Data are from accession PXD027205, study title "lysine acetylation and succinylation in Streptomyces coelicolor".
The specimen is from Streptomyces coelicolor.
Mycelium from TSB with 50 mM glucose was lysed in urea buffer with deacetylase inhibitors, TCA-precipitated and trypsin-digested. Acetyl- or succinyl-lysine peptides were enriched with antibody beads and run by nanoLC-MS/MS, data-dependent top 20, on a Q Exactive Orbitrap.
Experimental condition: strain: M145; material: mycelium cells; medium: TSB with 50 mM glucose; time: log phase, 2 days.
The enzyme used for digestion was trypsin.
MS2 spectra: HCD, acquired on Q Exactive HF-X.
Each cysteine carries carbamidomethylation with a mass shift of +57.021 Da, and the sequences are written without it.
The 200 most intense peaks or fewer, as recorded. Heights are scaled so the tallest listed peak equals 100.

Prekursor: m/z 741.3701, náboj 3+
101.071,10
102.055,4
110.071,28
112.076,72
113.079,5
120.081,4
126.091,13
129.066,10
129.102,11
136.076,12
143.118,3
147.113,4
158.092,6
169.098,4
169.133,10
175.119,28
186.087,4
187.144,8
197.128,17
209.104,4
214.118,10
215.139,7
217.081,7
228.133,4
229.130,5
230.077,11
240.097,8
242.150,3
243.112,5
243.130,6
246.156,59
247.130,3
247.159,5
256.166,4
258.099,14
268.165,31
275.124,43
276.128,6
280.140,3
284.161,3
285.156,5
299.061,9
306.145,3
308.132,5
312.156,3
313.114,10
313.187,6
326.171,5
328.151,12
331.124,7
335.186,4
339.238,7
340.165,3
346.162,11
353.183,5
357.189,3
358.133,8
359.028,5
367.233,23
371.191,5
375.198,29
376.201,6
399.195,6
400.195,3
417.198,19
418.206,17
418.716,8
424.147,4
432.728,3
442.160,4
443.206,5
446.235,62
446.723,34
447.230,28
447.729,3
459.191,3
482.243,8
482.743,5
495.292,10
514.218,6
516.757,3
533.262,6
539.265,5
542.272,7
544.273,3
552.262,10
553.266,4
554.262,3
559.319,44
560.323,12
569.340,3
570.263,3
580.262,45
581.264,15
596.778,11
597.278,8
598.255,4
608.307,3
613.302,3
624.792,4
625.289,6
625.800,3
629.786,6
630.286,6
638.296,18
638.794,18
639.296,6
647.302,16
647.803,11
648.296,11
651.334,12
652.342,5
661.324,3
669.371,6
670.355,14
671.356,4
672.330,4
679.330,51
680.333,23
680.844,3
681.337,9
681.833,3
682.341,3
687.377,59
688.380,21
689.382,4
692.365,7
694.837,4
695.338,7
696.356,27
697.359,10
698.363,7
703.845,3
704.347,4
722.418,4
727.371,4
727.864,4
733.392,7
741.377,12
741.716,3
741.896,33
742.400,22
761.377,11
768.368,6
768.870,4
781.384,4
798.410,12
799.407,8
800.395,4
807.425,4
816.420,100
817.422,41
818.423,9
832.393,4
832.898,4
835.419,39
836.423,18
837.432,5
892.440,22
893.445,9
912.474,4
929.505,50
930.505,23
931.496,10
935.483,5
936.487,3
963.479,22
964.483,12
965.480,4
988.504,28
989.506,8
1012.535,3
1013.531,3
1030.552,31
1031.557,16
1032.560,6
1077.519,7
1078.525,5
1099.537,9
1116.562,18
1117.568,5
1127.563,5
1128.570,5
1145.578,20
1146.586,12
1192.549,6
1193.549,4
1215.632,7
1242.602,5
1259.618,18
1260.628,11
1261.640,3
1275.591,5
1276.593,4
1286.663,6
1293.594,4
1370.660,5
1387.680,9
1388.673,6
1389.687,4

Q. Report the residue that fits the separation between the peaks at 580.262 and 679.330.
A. Peak-to-peak difference 99.068; matches valine (V), residue mass 99.068.

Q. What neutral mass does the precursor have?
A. First m/z − 1.00728, then × 3: 2221.088 Da.

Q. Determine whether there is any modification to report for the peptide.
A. Yes, it has formylation on K7.

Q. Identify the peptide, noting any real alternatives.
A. HHAAYVK(fo)GANDTLEQLAEAR (confidence 0.90)

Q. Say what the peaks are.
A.
101.071  immonium Q
102.055  immonium E
110.071  immonium H
129.066  int(GA)
136.076  immonium Y
158.092  y(1)-NH3
175.119  y(1)
186.087  int(AN)
187.144  int(TL-CO)
197.128  int(TL-H2O)
209.104  b(4)++
214.118  int(K(fo)G)
215.139  int(TL)
217.081  int(DT)
229.130  y(2)-NH3
230.077  int(ND)
242.150  int(QL)
246.156  y(2)
247.130  a(2)
247.159  y(2) isotope
256.166  int(VK(fo))
275.124  b(2)
276.128  b(2) isotope
280.140  int(HAA)
285.156  int(K(fo)GA)
306.145  int(AAY)
313.114  int(NDT-H2O)
313.187  int(VK(fo)G)
328.151  b(3)-H2O
331.124  int(NDT)
335.186  y(6)-H2O++
340.165  b(6)++
346.162  b(3)
353.183  int(LEQ-H2O)
357.189  y(3)-H2O
358.133  int(GAND)
371.191  int(LEQ)
375.198  y(3)
376.201  y(3) isotope
399.195  int(K(fo)GAN)
400.195  int(K(fo)GAN) isotope
417.198  b(4)
443.206  int(HAAY)
446.235  y(4)
446.723  b(8)++
447.230  b(8)++ isotope
447.729  b(8)++ 2nd isotope
482.243  b(9)++
482.743  b(9)++ isotope
539.265  b(10)++
559.319  y(5)
560.323  y(5) isotope
580.262  b(5)
581.264  b(5) isotope
596.778  b(11)++
597.278  b(11)++ isotope
638.296  b(12)-H2O++
638.794  b(12)-H2O++ isotope
639.296  b(12)-H2O++ 2nd isotope
647.302  b(12)++
647.803  b(12)++ isotope
651.334  a(6)
652.342  a(6) isotope
661.324  b(6)-H2O
669.371  y(6)-H2O
670.355  y(6)-NH3
671.356  y(6)-NH3 isotope
679.330  b(6)
680.333  b(6) isotope
681.337  b(6) 2nd isotope
682.341  b(6) 3rd isotope
687.377  y(6)
688.380  y(6) isotope
689.382  y(6) 2nd isotope
694.837  b(13)-H2O++
695.338  b(13)-H2O++ isotope
703.845  b(13)++
704.347  b(13)++ isotope
768.368  b(14)++
768.870  b(14)++ isotope
798.410  y(7)-H2O
799.407  y(7)-H2O isotope
807.425  a(7)
816.420  y(7)
817.422  y(7) isotope
818.423  y(7) 2nd isotope
832.393  b(15)++
832.898  b(15)++ isotope
835.419  b(7)
836.423  b(7) isotope
837.432  b(7) 2nd isotope
892.440  b(8)
893.445  b(8) isotope
912.474  y(8)-NH3
929.505  y(8)
930.505  y(8) isotope
935.483  a(9)
936.487  a(9) isotope
963.479  b(9)
964.483  b(9) isotope
965.480  b(9) 2nd isotope
1012.535  y(9)-H2O
1013.531  y(9)-H2O isotope
1030.552  y(9)
1031.557  y(9) isotope
1032.560  y(9) 2nd isotope
1077.519  b(10)
1078.525  b(10) isotope
1127.563  y(10)-H2O
1128.570  y(10)-H2O isotope
1145.578  y(10)
1146.586  y(10) isotope
1192.549  b(11)
1193.549  b(11) isotope
1242.602  y(11)-NH3
1259.618  y(11)
1260.628  y(11) isotope
1261.640  y(11) 2nd isotope
1275.591  b(12)-H2O
1276.593  b(12)-H2O isotope
1293.594  b(12)
1370.660  y(13)-NH3
1387.680  y(13)
1388.673  y(13) isotope
1389.687  y(13) 2nd isotope

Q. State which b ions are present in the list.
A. b2, b3, b4, b5, b6, b7, b8, b9, b10, b11, b12, b13, b14 and b15.

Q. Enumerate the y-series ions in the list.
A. y1, y2, y3, y4, y5, y6, y7, y8, y9, y10, y11 and y13.

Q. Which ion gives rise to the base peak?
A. m/z 816.420: y(7), the last 7 residues (EQLAEAR), charge 1+.

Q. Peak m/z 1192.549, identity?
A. The signal at m/z 1192.549 is annotated b(11): the first 11 residues (HHAAYVKGAND), charge 1+.